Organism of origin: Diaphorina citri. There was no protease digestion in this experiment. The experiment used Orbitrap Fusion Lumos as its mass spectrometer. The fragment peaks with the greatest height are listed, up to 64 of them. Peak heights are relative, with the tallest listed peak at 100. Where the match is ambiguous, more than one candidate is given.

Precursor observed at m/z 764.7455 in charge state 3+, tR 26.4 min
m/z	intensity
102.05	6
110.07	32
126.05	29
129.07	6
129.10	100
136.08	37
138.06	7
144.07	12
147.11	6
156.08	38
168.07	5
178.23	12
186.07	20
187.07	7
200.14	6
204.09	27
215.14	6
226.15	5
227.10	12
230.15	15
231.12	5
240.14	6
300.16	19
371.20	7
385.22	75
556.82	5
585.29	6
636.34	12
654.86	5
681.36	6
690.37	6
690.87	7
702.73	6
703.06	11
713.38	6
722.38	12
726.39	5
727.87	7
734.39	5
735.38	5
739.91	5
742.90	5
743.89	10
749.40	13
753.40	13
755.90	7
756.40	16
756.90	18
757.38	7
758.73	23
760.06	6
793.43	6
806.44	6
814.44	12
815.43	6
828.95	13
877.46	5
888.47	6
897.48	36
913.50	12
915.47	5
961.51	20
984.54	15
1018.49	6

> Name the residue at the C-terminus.
That is lysine (K).

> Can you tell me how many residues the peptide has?
Length: 22 residues.

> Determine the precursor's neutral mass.
(m/z − 1.00728) × 3 = 2291.215 Da.

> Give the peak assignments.
147.11,y1 +K
585.29,y5
713.38,y6 +K
814.44,y7 +T
913.50,y8 +V
984.54,y9 +A
556.82,y10++ +K
743.89,y14++
793.43,y15++ +V
828.95,y16++ +A
897.48,y17++ +H
961.51,y18++ +K
702.73,y20+++ +LA
187.07,b2 +GE
300.16,b3 +L
371.20,b4 +A
636.34,b6 +KH
806.44,b8 +AV
654.86,b13++
690.37,b14++ +A
739.91,b15++ +V
129.10,y1-H2O
735.38,y14-NH3++
888.47,y17-H2O++
681.36,b14-H2O++
758.73,parent-H2O+++
102.05,immonium E
110.07,immonium H
136.08,immonium Y
690.87,b14++ isotope
703.06,y20+++ isotope

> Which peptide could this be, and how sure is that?
  GELAKHAVSEGTKAVTKYTSSK, probability 0.99